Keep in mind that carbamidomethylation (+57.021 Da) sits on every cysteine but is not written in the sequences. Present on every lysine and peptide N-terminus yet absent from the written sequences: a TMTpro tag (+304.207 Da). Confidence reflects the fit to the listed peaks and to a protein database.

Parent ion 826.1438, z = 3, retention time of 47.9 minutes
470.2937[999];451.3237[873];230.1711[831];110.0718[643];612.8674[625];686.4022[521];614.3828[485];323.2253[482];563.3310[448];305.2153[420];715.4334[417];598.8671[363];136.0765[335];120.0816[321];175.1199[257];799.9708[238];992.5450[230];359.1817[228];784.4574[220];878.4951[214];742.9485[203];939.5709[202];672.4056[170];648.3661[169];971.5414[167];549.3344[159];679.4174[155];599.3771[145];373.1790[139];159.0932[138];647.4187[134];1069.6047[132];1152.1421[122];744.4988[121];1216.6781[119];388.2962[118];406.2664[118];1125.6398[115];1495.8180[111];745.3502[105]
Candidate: SKDWVFLNYTYK
Conf.: very high
Modified residues: only the fixed ones; Formula: C100[13C]21H181N19[15N]6O29; Precursor error: +4.5 ppm; Share of listed intensity explained: 57%; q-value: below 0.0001; Protein's organism: Mus musculus; Order not shown by the fragments: S1-D3
Interpreted peaks:
451.3237 y1
614.3828 y2
715.4334 y3
878.4951 y4
992.5450 y5
939.5709 b3
470.2937 b3²⁺
1125.6398 b4
563.3310 b4²⁺
612.8674 b5²⁺
686.4022 b6²⁺
742.9485 b7²⁺
799.9708 b8²⁺
120.0816 immonium F
136.0765 immonium Y
159.0932 immonium W
305.2153 tag ion

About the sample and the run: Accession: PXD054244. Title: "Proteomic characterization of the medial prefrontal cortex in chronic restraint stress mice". Derived from Mus musculus. Sample details: material: medial prefrontal cortex. Proteolytic enzyme: trypsin. Run on Orbitrap Fusion Lumos.